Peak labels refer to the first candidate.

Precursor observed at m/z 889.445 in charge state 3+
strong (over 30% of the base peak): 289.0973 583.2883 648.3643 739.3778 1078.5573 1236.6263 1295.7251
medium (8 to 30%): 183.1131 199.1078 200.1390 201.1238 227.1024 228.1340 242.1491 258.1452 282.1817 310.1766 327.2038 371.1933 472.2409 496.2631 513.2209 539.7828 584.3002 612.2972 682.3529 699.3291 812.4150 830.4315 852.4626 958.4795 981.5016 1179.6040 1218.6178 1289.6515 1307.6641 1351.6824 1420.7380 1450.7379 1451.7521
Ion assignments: 310.1766 y2 +YK; 583.2883 y4 +SW; 682.3529 y5 +V; 739.3778 y6 +G; 852.4626 y7 +I; 981.5016 y8 +E; 1078.5573 y9 +P; 539.7828 y9++; 1179.6040 y10 +T; 1236.6263 y11 +G; 1307.6641 y12 +A; 1420.7380 y13 +L; 201.1238 b2 +VT; 472.2409 b5 +VGD; 830.4315 b9; 958.4795 b10 +Q; 1218.6178 y11-H2O; 1289.6515 y12-H2O; 183.1131 b2-H2O; 282.1817 b3-H2O; 612.2972 b7-H2O; 699.3291 b8-H2O; 812.4150 b9-H2O; 199.1078 int TP; 227.1024 int PE; 242.1491 int LQ; 258.1452 int TVG; 289.0973 int QC[Carbamidomethyl]
Shortlist:
1. VTVGDSASLQC[Carbamidomethyl]QLAGTPEIGVSWYK (0.99)
Modifications: carbamidomethylation on C11
Calculated monoisotopic mass: 2665.3058 Da
Backbone bonds with an ion: 15 of 24
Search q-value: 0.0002
Measured neutral mass: 2665.313 Da

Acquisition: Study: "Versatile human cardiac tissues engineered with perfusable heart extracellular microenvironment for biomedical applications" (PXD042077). The analysed material came from Sus scrofa domesticus. Sample details: material: decellularized heart extracellular matrix hydrogel. The digest was prepared with trypsin. Instrument: Q Exactive HF, HCD.